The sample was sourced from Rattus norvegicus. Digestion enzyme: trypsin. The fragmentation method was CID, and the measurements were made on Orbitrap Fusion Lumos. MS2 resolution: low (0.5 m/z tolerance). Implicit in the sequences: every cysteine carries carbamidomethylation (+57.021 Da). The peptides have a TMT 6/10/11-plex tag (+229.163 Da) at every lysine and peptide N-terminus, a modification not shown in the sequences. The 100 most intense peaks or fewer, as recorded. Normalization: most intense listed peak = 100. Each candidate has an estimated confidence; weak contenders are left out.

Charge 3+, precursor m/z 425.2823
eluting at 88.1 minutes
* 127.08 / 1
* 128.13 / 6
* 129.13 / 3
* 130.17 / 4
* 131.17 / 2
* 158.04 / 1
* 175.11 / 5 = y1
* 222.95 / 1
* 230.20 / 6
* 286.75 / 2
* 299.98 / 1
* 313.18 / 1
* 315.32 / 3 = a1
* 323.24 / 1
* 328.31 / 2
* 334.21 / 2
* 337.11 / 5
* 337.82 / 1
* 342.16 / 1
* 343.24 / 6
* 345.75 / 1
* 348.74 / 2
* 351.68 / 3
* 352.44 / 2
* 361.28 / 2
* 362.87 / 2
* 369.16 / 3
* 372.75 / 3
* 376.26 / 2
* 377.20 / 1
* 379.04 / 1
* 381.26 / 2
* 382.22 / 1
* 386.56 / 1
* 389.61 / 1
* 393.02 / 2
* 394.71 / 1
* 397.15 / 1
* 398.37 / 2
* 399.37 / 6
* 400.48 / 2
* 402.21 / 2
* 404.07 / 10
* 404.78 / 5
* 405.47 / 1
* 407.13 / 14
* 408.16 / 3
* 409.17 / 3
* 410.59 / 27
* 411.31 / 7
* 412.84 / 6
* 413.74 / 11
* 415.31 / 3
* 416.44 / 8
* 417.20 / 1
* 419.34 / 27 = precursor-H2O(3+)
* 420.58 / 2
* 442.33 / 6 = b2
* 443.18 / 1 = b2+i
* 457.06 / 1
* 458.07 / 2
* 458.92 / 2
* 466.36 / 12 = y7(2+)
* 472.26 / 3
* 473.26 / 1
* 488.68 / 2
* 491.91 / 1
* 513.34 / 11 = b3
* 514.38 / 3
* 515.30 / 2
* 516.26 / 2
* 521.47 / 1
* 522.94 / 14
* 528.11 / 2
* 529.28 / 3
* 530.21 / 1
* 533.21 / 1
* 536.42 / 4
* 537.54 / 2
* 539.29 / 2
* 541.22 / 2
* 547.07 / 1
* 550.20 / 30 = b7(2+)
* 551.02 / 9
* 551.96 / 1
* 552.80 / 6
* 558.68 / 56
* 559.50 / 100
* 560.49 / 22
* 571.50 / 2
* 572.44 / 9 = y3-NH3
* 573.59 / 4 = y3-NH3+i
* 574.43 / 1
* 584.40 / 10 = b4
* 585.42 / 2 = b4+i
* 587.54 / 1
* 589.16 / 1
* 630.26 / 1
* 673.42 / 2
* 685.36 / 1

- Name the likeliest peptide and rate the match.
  {"LVAATGKR": "near certain"}

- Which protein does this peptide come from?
  Peroxisomal 2,4-dienoyl-CoA reductase [(3E)-enoyl-CoA-producing] (Decr2, Q9Z2M4), residues 72 to 79 (other genes whose proteins hold it: 1).